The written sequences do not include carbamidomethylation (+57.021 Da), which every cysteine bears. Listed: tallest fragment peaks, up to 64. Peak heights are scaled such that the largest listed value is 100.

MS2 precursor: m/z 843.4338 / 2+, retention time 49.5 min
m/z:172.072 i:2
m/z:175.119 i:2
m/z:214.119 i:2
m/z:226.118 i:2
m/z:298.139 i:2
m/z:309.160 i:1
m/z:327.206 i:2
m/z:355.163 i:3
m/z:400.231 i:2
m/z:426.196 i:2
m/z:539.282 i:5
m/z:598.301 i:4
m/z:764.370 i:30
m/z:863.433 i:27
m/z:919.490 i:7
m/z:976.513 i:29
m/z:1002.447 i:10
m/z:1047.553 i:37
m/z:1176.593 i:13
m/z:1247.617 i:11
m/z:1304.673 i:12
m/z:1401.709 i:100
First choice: GNLPGAEALVGQQFER (prob. 0.99)
Modified residues: none; Formula: C73H116N22O24; Calculated mass: 1684.8533 Da; Cleavages seen: 10 of 15; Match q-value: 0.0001; Protein match: Clathrin heavy chain (CHLRE_02g101400v5, A0A2K3E2B8); Residues: 365-380; Species: Chlamydomonas reinhardtii; Order not shown by the fragments: G1-N2, G11-E15
Ions assigned:
- 1401.709: y_13
- 1047.553: y_9
- 764.370: y_6
- 976.513: y_8
- 863.433: y_7
- 1176.593: y_10
- 1304.673: y_12
- 1247.617: y_11
- 539.282: internal PGAEAL
- 426.196: internal PGAEA
- 172.072: b_2
- 226.118: internal PGA
- 175.119: y_1

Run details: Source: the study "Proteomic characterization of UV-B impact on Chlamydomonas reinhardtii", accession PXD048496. Taxon: Chlamydomonas reinhardtii. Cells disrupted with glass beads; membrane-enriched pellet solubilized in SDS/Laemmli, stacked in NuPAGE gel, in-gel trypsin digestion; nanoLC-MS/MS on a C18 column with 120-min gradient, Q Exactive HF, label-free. Conditions of this sample: material: cells, membrane-enriched pellet; treatment: UV-B; time: 16 h; medium: High Salt Medium. Enzyme: trypsin. The peptides were measured on Q Exactive HF.